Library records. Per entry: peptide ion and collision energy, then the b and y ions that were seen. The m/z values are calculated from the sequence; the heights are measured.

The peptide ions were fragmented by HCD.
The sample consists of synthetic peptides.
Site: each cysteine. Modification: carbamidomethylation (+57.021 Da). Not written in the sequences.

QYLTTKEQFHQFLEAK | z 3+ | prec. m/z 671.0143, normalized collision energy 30
147.113,54 y1
218.150,100 y2
292.129,32 b2
347.193,20 y3
405.213,19 b3
436.735,17 y7(2+)
460.277,6 y4
574.298,16 y9(2+)
607.345,32 y5
638.820,26 y10(2+)
702.849,32 b11(2+)
735.404,28 y6
753.391,42 y12(2+)
803.915,67 y13(2+)
860.457,64 y14(2+)
872.462,32 y7
941.989,6 y15(2+)
1019.531,19 y8
1147.589,12 y9
1276.632,17 y10

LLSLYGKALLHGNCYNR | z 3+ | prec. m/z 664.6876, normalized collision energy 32
175.119,11 y1
227.175,44 b2
289.162,3 y2
314.207,30 b3
452.225,3 y3
460.693,28 y7(2+)
517.235,5 y8(2+)
573.777,3 y9(2+)
609.296,13 y10(2+)
612.256,8 y4
673.343,14 y11(2+)
701.854,47 y12(2+)
726.299,8 y5
839.928,23 y14(2+)
846.508,13 b8
883.444,100 y15(2+)
920.379,68 y7
939.986,12 y16(2+)
959.592,4 b9
1033.463,32 y8
1072.677,3 b10
1146.547,20 y9
1217.584,23 y10

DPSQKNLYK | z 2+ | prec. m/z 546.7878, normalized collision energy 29
147.113,5 y1
213.087,1 b2
310.176,4 y2
428.178,1 b4
440.748,8 y7(2+)
489.274,100 y8(2+)
537.303,2 y4
665.398,3 y5
783.400,3 b7
793.457,3 y6
880.489,5 y7
946.463,2 b8

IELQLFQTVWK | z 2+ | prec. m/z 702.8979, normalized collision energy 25
147.113,16 y1
243.134,100 b2
333.192,32 y2
356.218,23 b3
432.261,7 y3
484.277,36 b4
525.293,5 y8(2+)
533.308,17 y4
581.835,37 y9(2+)
597.361,15 b5
661.367,20 y5
744.429,4 b6
808.435,80 y6
872.488,4 b7
921.519,81 y7
973.535,3 b8
1049.578,51 y8
1162.662,65 y9
1291.704,9 y10

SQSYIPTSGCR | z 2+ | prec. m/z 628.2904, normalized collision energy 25
216.098,21 b2
303.130,7 b3
339.155,1 y6(2+)
392.171,1 y3
466.193,10 b4
479.203,1 y4
579.277,10 b5
677.304,100 y6
790.388,14 y7
953.451,7 y8
1040.483,24 y9

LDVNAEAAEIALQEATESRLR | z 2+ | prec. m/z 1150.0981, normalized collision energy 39
175.119,66 y1
229.118,49 b2
288.203,22 y2
328.187,24 b3
442.230,22 b4
444.304,3 y3
513.267,27 b5
531.336,41 y4
601.828,8 y10(2+)
637.347,17 y11(2+)
642.309,14 b6
660.379,5 y5
693.889,41 y12(2+)
713.346,12 b7
758.410,10 y13(2+)
761.426,7 y6
784.384,12 b8
793.928,8 y14(2+)
829.447,46 y15(2+)
832.464,24 y7
893.968,8 y16(2+)
913.426,10 b9
929.487,12 y17(2+)
961.506,12 y8
986.508,17 y18(2+)
1026.510,3 b10
1036.043,100 y19(2+)
1089.565,10 y9
1097.547,5 b11
1202.649,12 y10
1273.686,22 y11
1386.770,14 y12
1515.812,7 y13
1586.850,8 y14
1657.887,8 y15
1786.929,7 y16

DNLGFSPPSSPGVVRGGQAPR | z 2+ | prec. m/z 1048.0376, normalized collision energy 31
230.077,12 b2
400.183,6 b4
585.310,6 y6
731.400,35 y15(2+)
774.916,6 y16(2+)
990.524,100 y20(2+)